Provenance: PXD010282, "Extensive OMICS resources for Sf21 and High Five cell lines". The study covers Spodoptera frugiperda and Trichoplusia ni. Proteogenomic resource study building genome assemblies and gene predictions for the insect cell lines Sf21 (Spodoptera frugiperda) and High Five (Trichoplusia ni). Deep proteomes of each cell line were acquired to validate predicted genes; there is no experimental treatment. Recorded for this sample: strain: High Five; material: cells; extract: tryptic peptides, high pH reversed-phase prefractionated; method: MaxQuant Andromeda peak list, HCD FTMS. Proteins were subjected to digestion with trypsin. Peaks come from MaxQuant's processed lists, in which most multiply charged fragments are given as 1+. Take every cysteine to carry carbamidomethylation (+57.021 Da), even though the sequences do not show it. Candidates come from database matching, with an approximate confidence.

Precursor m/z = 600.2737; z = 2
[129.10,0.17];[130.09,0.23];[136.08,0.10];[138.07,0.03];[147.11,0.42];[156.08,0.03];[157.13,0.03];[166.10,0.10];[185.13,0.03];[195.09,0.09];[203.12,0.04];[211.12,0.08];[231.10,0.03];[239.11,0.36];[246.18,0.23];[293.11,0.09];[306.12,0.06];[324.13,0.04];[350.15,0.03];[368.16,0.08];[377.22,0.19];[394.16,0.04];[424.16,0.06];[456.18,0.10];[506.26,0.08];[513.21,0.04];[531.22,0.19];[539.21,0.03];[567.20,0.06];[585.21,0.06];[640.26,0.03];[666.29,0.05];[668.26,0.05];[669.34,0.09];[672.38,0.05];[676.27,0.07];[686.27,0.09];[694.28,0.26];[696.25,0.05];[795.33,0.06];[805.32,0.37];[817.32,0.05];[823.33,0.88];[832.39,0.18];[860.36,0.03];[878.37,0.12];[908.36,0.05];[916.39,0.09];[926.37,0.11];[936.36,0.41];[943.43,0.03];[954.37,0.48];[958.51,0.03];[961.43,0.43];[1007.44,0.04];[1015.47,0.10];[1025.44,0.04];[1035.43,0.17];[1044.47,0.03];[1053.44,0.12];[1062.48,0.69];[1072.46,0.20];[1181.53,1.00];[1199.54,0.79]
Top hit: HTEYYEMVK (99%)
PTMs: none; Intensity explained: 74%; Backbone bonds with an ion: 8 of 8; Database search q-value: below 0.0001; Organism: Trichoplusia ni
Annotated peaks:
[129.10,0.17] (y1-H2O);[130.09,0.23] (y1-NH3);[136.08,0.10] (immonium Y);[138.07,0.03] (none);[147.11,0.42] (y1);[156.08,0.03] (none);[157.13,0.03] (none);[166.10,0.10] (none);[185.13,0.03] (none);[195.09,0.09] (none);[203.12,0.04] (none);[211.12,0.08] (a2);[231.10,0.03] (TE internal);[239.11,0.36] (b2);[246.18,0.23] (y2);[293.11,0.09] (EY internal);[306.12,0.06] (none);[324.13,0.04] (none);[350.15,0.03] (b3-H2O);[368.16,0.08] (b3);[377.22,0.19] (y3);[394.16,0.04] (TEY internal);[424.16,0.06] (YEM internal);[456.18,0.10] (EYY internal);[506.26,0.08] (y4);[513.21,0.04] (b4-H2O);[531.22,0.19] (b4);[539.21,0.03] (none);[567.20,0.06] (none);[585.21,0.06] (none);[640.26,0.03] (none);[666.29,0.05] (a5);[668.26,0.05] (none);[669.34,0.09] (none);[672.38,0.05] (none);[676.27,0.07] (b5-H2O);[686.27,0.09] (none);[694.28,0.26] (b5);[696.25,0.05] (none);[795.33,0.06] (a6);[805.32,0.37] (b6-H2O);[817.32,0.05] (none);[823.33,0.88] (b6);[832.39,0.18] (y6);[860.36,0.03] (none);[878.37,0.12] (none);[908.36,0.05] (none);[916.39,0.09] (none);[926.37,0.11] (a7);[936.36,0.41] (b7-H2O);[943.43,0.03] (y7-H2O);[954.37,0.48] (b7);[958.51,0.03] (none);[961.43,0.43] (y7);[1007.44,0.04] (none);[1015.47,0.10] (none);[1025.44,0.04] (a8);[1035.43,0.17] (b8-H2O);[1044.47,0.03] (y8-H2O);[1053.44,0.12] (b8);[1062.48,0.69] (y8);[1072.46,0.20] (none);[1181.53,1.00] (none);[1199.54,0.79] (prec)